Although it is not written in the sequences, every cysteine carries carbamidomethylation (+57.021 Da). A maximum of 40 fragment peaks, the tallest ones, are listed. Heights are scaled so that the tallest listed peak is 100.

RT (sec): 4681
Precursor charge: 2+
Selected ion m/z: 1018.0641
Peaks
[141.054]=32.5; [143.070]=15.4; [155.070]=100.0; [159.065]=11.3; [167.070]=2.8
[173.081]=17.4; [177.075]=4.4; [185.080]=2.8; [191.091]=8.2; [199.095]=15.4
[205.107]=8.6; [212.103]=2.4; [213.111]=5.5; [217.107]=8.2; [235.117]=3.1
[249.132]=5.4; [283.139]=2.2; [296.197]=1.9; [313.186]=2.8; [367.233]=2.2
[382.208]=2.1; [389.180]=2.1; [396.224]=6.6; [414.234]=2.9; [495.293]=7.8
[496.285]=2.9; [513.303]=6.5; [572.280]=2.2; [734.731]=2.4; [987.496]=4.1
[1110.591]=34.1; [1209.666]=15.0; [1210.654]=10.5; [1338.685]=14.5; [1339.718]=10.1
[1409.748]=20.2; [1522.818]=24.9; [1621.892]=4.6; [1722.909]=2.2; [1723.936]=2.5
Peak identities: y4 572.28, y9 1110.59, y10 +V 1209.67, y11 +E 1338.69, y12 +A 1409.75, y13 +L 1522.82, y14 +V 1621.89, y15 +T 1722.91, b3 +LAQ 313.19, b4 +T 414.23, b5 +V 513.30, b4-H2O 396.22, b5-H2O 495.29, b5-NH3 496.29
Peptide call: LAQTVLAEVPTQLVSYFR
Probability correct: 90%
Modified residues: none | Calculated mass: 2034.1150 Da | Mass error: -0.7 ppm | Intensity explained: 34% | Protein's organism: Homo sapiens

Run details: The analysed material came from Homo sapiens. Recorded for this sample: strain: HCA2-hTert; material: primary fibroblasts; genotype: ATG5 knockout; treatment: heavy SILAC labeling (13C6 Arg, 13C6 Lys); time: 4 days of labeling; medium: SILAC MEM with 15% dialyzed FBS; setting: confluent quiescent culture; fraction: 8. Ion dissociation was performed by HCD.